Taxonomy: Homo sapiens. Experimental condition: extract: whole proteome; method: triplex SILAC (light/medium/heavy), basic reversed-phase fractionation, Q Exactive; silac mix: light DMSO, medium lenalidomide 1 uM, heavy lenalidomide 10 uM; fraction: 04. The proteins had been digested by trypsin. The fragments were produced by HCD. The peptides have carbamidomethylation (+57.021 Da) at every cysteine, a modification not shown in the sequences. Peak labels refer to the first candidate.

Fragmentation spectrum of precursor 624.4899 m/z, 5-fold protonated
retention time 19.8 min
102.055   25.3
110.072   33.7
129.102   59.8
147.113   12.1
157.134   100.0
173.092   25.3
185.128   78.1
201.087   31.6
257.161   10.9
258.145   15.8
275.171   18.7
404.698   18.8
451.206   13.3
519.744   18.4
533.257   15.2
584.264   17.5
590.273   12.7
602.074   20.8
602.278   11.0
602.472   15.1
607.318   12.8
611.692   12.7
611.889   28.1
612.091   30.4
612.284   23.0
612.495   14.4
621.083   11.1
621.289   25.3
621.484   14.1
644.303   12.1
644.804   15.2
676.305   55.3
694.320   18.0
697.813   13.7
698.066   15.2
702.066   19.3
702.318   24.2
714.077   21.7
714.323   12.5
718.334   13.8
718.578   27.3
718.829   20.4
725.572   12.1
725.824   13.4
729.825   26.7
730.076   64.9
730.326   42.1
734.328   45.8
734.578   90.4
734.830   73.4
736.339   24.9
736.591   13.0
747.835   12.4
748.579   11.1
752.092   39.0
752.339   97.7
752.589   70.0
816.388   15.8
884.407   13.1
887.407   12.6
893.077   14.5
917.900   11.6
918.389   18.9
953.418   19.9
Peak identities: {"147.113": "y1", "275.171": "y2", "533.257": "y4", "404.698": "y6^2", "519.744": "y8^2", "676.305": "y11^2", "451.206": "y11^3", "917.900": "y16^2", "953.418": "y17^2", "185.128": "b2", "884.407": "b17^2", "694.320": "b20^3", "129.102": "y1-H2O", "257.161": "y2-H2O", "258.145": "y2-NH3", "644.303": "y11-CH4SO^2", "157.134": "a2", "611.692": "parent-CH4SO^5", "621.083": "parent-NH3^5", "102.055": "imm. E", "110.072": "imm. H", "611.889": "parent-CH4SO^5 13C", "612.091": "parent-CH4SO^5 13C2", "621.289": "parent-NH3^5 13C", "644.804": "y11-CH4SO^2 13C"}
Call: LAEEENKAKAEASSGDHPTDTEM[Oxidation]KEEQK, 0.90
PTMs: oxidation on M23; Formula: C126H204N36O54S; Monoisotopic mass: 3117.4044 Da; Precursor mass error: +2.8 ppm; Backbone bonds with an ion: 9 of 27; Source protein: Peptidyl-prolyl cis-trans isomerase FKBP4 (FKBP4, Q02790); Protein's organism: Homo sapiens; Neutral mass: 3117.413 Da